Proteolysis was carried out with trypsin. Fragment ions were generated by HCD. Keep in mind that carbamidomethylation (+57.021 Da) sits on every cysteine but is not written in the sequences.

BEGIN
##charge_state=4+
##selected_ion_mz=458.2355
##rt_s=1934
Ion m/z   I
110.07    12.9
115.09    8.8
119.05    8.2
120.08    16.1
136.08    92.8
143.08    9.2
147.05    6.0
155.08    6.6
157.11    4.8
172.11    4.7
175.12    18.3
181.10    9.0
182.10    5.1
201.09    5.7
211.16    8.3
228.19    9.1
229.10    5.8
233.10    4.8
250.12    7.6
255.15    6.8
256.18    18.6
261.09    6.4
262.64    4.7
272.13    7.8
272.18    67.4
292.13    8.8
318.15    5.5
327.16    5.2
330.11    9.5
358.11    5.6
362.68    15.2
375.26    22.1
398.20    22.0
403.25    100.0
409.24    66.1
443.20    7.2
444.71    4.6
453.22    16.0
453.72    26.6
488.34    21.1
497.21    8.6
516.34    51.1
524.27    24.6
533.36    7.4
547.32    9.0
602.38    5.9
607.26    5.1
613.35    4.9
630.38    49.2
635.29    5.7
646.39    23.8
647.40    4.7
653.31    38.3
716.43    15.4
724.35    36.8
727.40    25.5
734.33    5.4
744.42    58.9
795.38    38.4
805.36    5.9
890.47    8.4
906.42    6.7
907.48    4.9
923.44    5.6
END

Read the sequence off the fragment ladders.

The precursor, m/z 458.2355 with charge state 4+, has neutral mass 1828.913 Da.

We read the y series from the C-terminus, starting from water plus a proton (19.018):
y1 175.12: +156.10 = R
y2 272.18: +97.06 = P
y3 409.24: +137.06 = H
y4 524.27: +115.03 = D
y5 653.31: +129.04 = E
y6 724.35: +71.04 = A
y7 795.38: +71.03 = A
y8 923.44: +128.06 = Q
The last y ion falls 906.48 short of MH+, which corresponds to a gap, left open

Take a proton (1.007) as the start and read the b series from the N-terminus:
b2 256.18: +255.17 = perhaps R + V (order unknown)
b3 403.25: +147.07 = F
b4 516.34: +113.09 = L/I
b5 630.38: +114.04 = N
b6 744.42: +114.04 = N

Across the two ladders, b 744.42 to the complement of y 923.44: 163.07 = Y

Combined: [gap 255.17]FLNNYQAAEDHPR. These steps give only the mass of each gap. Read L as L or I.

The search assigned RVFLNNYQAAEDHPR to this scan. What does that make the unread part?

The gap of 255.17 is RV, calculated 255.170.
The whole peptide comes to 1828.897 Da, against 1828.913 measured.

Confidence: 0.99
Fragment matches: H immonium 110.07; int. AA-CO 115.09; F immonium 120.08; Y immonium 136.08; int. AA 143.08; y1-H2O 157.11; y1 175.12; int. AE 201.09; a2 228.19; int. NN 229.10; y2-NH3 255.15; b2 256.18; y4^2 262.64; y2 272.18; int. YQ 292.13; y5-H2O^2 318.15; y5^2 327.16; y6^2 362.68; a3 375.26; y7^2 398.20; b3 403.25; y3 409.24; y8-H2O^2 453.22; y8-NH3^2 453.72; a4 488.34; b4 516.34; y4 524.27; a5 602.38; b5-NH3 613.35; b5 630.38; y5 653.31; a6 716.43; y6 724.35; b6-NH3 727.40; b6 744.42; y7 795.38; b7-NH3 890.47; y8-NH3 906.42; y8 923.44